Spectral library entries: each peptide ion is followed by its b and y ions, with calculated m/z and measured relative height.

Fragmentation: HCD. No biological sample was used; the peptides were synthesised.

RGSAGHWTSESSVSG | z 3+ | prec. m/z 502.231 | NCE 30
[163.071, 999] "y2"
[262.140, 28] "y3"
[283.643, 42] "b6++"
[372.199, 14] "b4"
[376.683, 127] "b7++"
[427.207, 295] "b8++"
[429.220, 42] "b5"
[470.723, 169] "b9++"
[535.244, 577] "b10++"
[566.279, 267] "b6"
[578.760, 366] "b11++"
[622.276, 338] "b12++"
[671.810, 42] "b13++"
[752.359, 113] "b7"
[853.406, 42] "b8"

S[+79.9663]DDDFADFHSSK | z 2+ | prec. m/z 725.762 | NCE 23
[147.113, 150] "y1"
[234.145, 180] "y2"
[321.177, 490] "y3"
[398.060, 90] "b3"
[458.236, 330] "y4"
[469.722, 70] "y8++"
[513.086, 340] "b4"
[527.235, 310] "y9++"
[584.749, 709] "y10++"
[605.304, 519] "y5"
[642.262, 410] "y11++"
[660.155, 130] "b5"
[720.331, 679] "y6"
[791.368, 999] "y7"
[846.219, 130] "b7"
[938.437, 799] "y8"
[1053.464, 400] "y9"
[1130.346, 190] "b9"
[1168.491, 170] "y10"

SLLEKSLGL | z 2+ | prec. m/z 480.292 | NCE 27
[132.102, 60] "y1"
[189.123, 90] "y2"
[201.123, 490] "b2"
[314.207, 60] "b3"
[380.234, 170] "y7++"
[386.234, 10] "b7++"
[389.239, 20] "y4"
[436.776, 20] "y8++"
[443.250, 20] "b4"
[517.334, 190] "y5"
[571.345, 130] "b5"
[646.377, 440] "y6"
[658.377, 20] "b6"
[759.461, 999] "y7"
[771.461, 30] "b7"
[828.483, 50] "b8"
[872.545, 10] "y8"

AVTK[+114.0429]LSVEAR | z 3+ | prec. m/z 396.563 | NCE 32
[171.113, 220] "b2"
[175.119, 170] "y1"
[237.637, 20] "y4++"
[246.156, 470] "y2"
[272.160, 10] "b3"
[375.199, 440] "y3"
[458.764, 60] "y7++"
[471.766, 20] "b8++"
[474.267, 300] "y4"
[509.288, 50] "y8++"
[514.298, 20] "b4"
[561.299, 879] "y5"
[674.383, 999] "y6"
[916.521, 50] "y7"

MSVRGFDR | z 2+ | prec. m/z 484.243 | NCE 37
[175.119, 999] "y1"
[219.080, 200] "b2"
[290.146, 50] "y2"
[318.148, 20] "b3"
[325.672, 50] "y5++"
[375.206, 90] "y6++"
[418.722, 70] "y7++"
[437.214, 40] "y3"
[474.249, 100] "b4"
[494.236, 480] "y4"
[531.271, 30] "b5"
[650.337, 90] "y5"
[678.339, 50] "b6"
[793.366, 400] "b7"

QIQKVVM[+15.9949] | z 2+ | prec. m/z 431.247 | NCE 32
[166.053, 999] "y1"
[242.150, 60] "b2"
[265.122, 390] "y2"
[364.190, 60] "y3"
[370.208, 10] "b3"
[492.285, 220] "y4"
[498.303, 10] "b4"
[597.372, 30] "b5"
[620.344, 230] "y5"
[696.440, 20] "b6"
[733.428, 30] "y6"

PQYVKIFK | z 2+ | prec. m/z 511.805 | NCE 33
[147.113, 659] "y1"
[226.119, 999] "b2"
[294.181, 559] "y2"
[317.718, 20] "y5++"
[365.218, 30] "b6++"
[389.182, 400] "b3"
[407.265, 290] "y3"
[463.279, 50] "y7++"
[488.250, 260] "b4"
[535.360, 280] "y4"
[616.345, 140] "b5"
[634.429, 250] "y5"
[729.429, 150] "b6"
[797.492, 849] "y6"
[876.498, 110] "b7"
[925.551, 310] "y7"

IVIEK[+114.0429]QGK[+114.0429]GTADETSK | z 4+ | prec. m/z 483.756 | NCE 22
[213.160, 280] "b2"
[234.145, 10] "y2"
[290.135, 20] "y5++"
[325.653, 10] "y6++"
[326.244, 10] "b3"
[335.193, 40] "y3"
[349.216, 10] "b5++"
[413.245, 20] "b6++"
[428.242, 10] "b10+++"
[464.235, 50] "y4"
[490.263, 10] "b12+++"
[493.246, 30] "y12+++"
[525.757, 30] "y9++"
[536.260, 80] "y13+++"
[554.267, 140] "y10++"
[573.955, 999] "y14+++"
[579.262, 110] "y5"
[606.978, 240] "y15+++"
[618.297, 30] "y11++"
[650.299, 70] "y6"
[739.366, 90] "y12++"
[751.347, 20] "y7"
[803.887, 90] "y13++"
[808.368, 80] "y8"

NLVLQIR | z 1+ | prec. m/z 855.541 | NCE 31
[175.119, 909] "y1"
[228.134, 579] "b2"
[288.203, 230] "y2"
[327.203, 999] "b3"
[440.287, 400] "b4"
[568.345, 250] "b5"
[681.429, 150] "b6"

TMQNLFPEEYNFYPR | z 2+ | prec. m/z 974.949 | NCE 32
[233.095, 50] "b2"
[272.172, 110] "y2"
[361.154, 60] "b3"
[435.235, 50] "y3"
[475.197, 50] "b4"
[588.281, 120] "b5"
[859.410, 80] "y6"
[988.452, 80] "y7"
[1117.495, 40] "y8"
[1214.548, 999] "y9"
[1361.616, 340] "y10"
[1474.700, 60] "y11"
[1588.743, 70] "y12"

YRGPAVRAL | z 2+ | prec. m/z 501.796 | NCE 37
[132.102, 108] "y1"
[203.139, 77] "y2"
[273.145, 31] "b5++"
[313.703, 46] "y6++"
[320.172, 200] "b2"
[322.679, 31] "b6++"
[342.214, 123] "y7++"
[359.240, 46] "y3"
[377.193, 46] "b3"
[400.730, 261] "b7++"
[420.264, 77] "y8++"
[436.248, 31] "b8++"
[458.309, 46] "y4"
[529.346, 92] "y5"
[545.283, 353] "b5"
[626.398, 215] "y6"
[644.352, 230] "b6"
[683.420, 999] "y7"

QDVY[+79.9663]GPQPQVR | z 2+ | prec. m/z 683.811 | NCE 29
[175.119, 100] "y1"
[244.093, 180] "b2"
[274.187, 60] "y2"
[343.161, 120] "b3"
[362.709, 60] "y6++"
[391.219, 20] "y7++"
[402.246, 10] "y3"
[499.299, 999] "y4"
[512.734, 60] "y8++"
[562.268, 130] "y9++"
[586.191, 40] "b4"
[627.357, 50] "y5"
[643.212, 10] "b5"
[724.410, 330] "y6"
[740.265, 30] "b6"
[781.432, 679] "y7"
[868.324, 30] "b7"
[1024.461, 539] "y8"
[1123.530, 210] "y9"
[1238.557, 50] "y10"

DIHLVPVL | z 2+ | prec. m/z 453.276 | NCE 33
[132.102, 509] "y1"
[231.170, 50] "y2"
[328.223, 70] "y3"
[338.195, 90] "b6++"
[366.177, 719] "b3"
[479.261, 849] "b4"
[578.330, 999] "b5"
[675.382, 140] "b6"
[774.451, 50] "b7"

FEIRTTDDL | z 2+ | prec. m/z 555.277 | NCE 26
[132.102, 300] "y1"
[247.129, 270] "y2"
[277.118, 609] "b2"
[362.156, 50] "y3"
[390.202, 30] "b3"
[432.217, 40] "b7++"
[463.203, 10] "y4"
[489.730, 350] "b8++"
[546.303, 140] "b4"
[564.251, 20] "y5"
[647.351, 60] "b5"
[720.352, 250] "y6"
[748.399, 150] "b6"
[833.436, 999] "y7"
[863.426, 450] "b7"
[962.479, 280] "y8"
[978.453, 979] "b8"